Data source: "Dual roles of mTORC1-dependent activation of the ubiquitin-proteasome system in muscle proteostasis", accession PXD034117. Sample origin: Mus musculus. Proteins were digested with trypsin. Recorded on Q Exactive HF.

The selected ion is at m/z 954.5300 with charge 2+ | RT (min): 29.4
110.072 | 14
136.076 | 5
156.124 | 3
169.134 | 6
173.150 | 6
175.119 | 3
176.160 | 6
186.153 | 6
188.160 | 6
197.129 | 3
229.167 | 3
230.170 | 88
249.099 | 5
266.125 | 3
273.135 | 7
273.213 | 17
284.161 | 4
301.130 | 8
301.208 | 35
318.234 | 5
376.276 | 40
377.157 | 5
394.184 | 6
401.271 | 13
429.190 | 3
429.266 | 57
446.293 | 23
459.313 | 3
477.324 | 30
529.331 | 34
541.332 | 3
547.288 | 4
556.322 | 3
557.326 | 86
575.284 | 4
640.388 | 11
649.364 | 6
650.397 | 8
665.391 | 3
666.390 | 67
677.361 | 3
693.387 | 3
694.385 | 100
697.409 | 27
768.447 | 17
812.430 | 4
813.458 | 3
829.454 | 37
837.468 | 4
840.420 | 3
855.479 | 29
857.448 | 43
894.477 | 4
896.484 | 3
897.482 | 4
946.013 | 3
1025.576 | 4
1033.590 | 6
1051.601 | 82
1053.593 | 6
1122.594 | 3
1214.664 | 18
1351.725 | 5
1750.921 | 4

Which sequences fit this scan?
(tmt)-AQQHYPVSAGYTK(tmt) (firm, 99%)

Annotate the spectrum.
m/z 376.276: y(1)
m/z 477.324: y(2)
m/z 640.388: y(3)
m/z 697.409: y(4)
m/z 768.447: y(5)
m/z 855.479: y(6)
m/z 1051.601: y(8)
m/z 1214.664: y(9)
m/z 1351.725: y(10)
m/z 301.208: b(1)
m/z 429.266: b(2)
m/z 557.326: b(3)
m/z 694.385: b(4)
m/z 857.448: b(5)
m/z 459.313: y(2)-H2O
m/z 837.468: y(6)-H2O
m/z 1033.590: y(8)-H2O
m/z 677.361: b(4)-NH3
m/z 840.420: b(5)-NH3
m/z 1122.594: b(8)-H2O
m/z 273.213: a(1)
m/z 401.271: a(2)
m/z 529.331: a(3)
m/z 666.390: a(4)
m/z 829.454: a(5)
m/z 946.013: prec-NH3++
m/z 169.134: int(PV-CO)
m/z 197.129: int(PV)
m/z 266.125: int(QH)
m/z 273.135: int(HY-CO)
m/z 284.161: int(PVS)
m/z 301.130: int(HY)
m/z 394.184: int(QQH)
m/z 429.190: int(QHY)
m/z 575.284: int(PVSAGY)
m/z 110.072: imm H
m/z 136.076: imm Y
m/z 230.170: intact tag

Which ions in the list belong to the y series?
y1, y2, y3, y4, y5, y6, y8, y9 and y10.

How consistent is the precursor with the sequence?
Expected m/z 954.5226; deviation +7.7 ppm.

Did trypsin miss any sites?
No.

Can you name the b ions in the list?
b1, b2, b3, b4 and b5.